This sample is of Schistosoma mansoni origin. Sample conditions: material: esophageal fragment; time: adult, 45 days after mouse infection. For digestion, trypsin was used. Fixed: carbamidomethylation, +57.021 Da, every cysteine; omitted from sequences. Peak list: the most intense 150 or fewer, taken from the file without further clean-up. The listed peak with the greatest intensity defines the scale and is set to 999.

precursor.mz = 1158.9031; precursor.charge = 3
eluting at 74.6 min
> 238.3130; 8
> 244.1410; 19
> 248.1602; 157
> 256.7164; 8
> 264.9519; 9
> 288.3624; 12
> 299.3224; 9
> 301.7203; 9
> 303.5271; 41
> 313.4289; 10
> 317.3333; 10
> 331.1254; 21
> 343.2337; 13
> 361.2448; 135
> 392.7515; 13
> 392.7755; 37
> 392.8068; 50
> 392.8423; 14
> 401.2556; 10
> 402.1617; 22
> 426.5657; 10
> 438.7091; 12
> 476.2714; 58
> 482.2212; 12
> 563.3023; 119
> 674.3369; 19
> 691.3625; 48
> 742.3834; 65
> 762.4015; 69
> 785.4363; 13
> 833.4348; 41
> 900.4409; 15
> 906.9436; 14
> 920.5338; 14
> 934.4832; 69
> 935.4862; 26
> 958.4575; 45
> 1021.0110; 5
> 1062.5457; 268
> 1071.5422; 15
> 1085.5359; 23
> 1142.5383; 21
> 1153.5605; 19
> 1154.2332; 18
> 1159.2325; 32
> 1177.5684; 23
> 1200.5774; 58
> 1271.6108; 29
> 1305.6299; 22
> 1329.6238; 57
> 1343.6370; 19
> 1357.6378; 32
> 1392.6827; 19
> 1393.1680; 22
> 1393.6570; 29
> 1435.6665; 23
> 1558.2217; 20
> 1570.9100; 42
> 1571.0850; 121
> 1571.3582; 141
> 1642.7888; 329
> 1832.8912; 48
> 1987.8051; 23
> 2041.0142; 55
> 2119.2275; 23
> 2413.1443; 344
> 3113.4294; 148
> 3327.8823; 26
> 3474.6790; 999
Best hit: SRQQLESELEEVVDRLEEQDGATAAQSDLTK (0.99)
Mods: none
Formula: C142H236N42O59
Calculated mass: 3473.6758 Da
Mass error: +3.4 ppm
Backbone bonds with an ion: 19 of 30
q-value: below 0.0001
Neutral mass: 3473.687 Da
Order taken from the database: S1-R2, Q3-E6, S7-E8, V12-D14, R15-E17, G21-A22, T30-K31
Ions assigned: b2 at 244.14; y2 at 248.16; QSD internal at 331.13; y3-18 at 343.23; y3 at 361.24; AQSD internal at 402.16; y4 at 476.27; y5 at 563.30; y6-17 at 674.34; y6 at 691.36; b6 at 742.38; y7 at 762.40; y8 at 833.43; y9 at 934.48; y9 iso1 at 935.49; b8 at 958.46; b17^2 at 1021.01; y11 at 1062.55; b9 at 1071.54; b18^2 at 1085.54; y12 at 1177.57; b10 at 1200.58; y13 at 1305.63; b11 at 1329.62; b14 at 1642.79; y17 at 1832.89; b17 at 2041.01; b20 at 2413.14; prec at 3474.68